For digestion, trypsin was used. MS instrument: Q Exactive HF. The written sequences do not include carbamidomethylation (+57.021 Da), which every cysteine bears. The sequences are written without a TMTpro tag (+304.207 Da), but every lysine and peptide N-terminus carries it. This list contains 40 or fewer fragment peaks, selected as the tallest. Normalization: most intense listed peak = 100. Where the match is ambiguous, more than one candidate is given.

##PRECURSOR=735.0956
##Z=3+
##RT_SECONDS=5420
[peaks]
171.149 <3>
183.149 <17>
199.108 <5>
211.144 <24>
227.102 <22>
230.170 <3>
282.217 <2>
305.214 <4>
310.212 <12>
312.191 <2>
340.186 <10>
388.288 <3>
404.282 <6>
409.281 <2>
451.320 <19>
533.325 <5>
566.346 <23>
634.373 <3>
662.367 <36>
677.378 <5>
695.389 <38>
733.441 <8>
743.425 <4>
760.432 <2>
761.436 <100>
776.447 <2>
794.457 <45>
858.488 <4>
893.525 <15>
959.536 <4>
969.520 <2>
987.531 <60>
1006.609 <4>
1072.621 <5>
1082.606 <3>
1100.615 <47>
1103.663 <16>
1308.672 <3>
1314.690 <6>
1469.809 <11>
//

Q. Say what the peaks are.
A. y1 = 451.32 | y2 = 566.35 | y3 = 695.39 | y4 = 794.46 | y5 = 893.53 | y6 = 1006.61 | y7 = 1103.66 | b1 = 404.28 | b2 = 533.33 | b3 = 662.37 | b4 = 761.44 | b5 = 858.49 | b6 = 987.53 | b7 = 1100.62 | y3-H2O = 677.38 | y4-H2O = 776.45 | b4-H2O = 743.43 | b6-H2O = 969.52 | b7-H2O = 1082.61 | a3 = 634.37 | a4 = 733.44 | a6 = 959.54 | a7 = 1072.62 | int. LP-CO = 183.15 | int. PE-CO = 199.11 | int. LP = 211.14 | int. PE = 227.10 | int. PLV = 310.21 | int. PEL = 340.19 | int. PLVV = 409.28 | tag ion = 305.21

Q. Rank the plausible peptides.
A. {"VEEVPELPLVVEDK": 0.99}

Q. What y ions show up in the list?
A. y1, y2, y3, y4, y5, y6 and y7.